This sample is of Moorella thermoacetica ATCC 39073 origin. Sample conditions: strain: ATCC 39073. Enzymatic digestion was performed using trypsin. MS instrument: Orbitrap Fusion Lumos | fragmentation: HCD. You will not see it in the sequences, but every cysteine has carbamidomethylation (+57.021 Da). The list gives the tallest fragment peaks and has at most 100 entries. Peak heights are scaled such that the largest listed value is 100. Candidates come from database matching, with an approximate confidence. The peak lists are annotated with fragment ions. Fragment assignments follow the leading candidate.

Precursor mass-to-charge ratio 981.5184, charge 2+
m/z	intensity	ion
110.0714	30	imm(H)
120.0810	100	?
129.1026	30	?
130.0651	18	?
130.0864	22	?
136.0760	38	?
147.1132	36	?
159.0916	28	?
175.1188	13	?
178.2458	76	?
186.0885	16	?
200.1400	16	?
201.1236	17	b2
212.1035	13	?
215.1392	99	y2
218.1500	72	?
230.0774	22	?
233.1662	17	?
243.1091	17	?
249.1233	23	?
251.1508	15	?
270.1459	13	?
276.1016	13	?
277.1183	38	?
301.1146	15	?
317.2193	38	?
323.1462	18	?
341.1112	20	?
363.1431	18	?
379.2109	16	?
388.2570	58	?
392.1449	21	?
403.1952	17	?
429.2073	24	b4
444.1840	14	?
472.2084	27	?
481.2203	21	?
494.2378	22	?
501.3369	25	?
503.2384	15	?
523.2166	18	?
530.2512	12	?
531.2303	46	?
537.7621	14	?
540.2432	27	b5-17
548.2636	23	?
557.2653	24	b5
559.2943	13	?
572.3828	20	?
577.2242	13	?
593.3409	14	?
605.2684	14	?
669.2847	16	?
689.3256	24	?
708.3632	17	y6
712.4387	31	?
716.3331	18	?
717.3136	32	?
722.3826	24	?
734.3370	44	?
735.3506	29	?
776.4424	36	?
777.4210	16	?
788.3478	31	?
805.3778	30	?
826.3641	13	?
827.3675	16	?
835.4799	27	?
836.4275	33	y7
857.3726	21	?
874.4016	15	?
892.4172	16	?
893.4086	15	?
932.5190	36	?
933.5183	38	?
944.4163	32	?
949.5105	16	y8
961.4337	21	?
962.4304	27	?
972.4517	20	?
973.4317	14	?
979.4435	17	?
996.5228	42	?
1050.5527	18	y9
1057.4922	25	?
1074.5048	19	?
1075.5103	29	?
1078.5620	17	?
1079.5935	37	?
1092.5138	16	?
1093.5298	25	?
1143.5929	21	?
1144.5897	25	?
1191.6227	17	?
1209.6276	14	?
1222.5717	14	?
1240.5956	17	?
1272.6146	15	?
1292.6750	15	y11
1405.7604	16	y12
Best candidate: ISNNQLEITIQHLENPV 90%
Bond coverage: 9 of 16 | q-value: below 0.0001 | Source protein: Beta-barrel protein YwiB (Moth_2411, Q2RFU6) | Neutral mass: 1961.022 Da | Residues whose order the peaks leave open: I1-S2, E7-I8, H12-N15, P16-V17
Likely interfering peptide: QGHGPAWASSLFEDNAEFGYGM[+15.9949]ALAVAK (3+), giving y1 147.1132, b2 186.0885, y2 218.1500, y3 317.2193, b3 323.1462, y4 388.2570, y5 501.3369, b7 734.3370, b11 1092.5138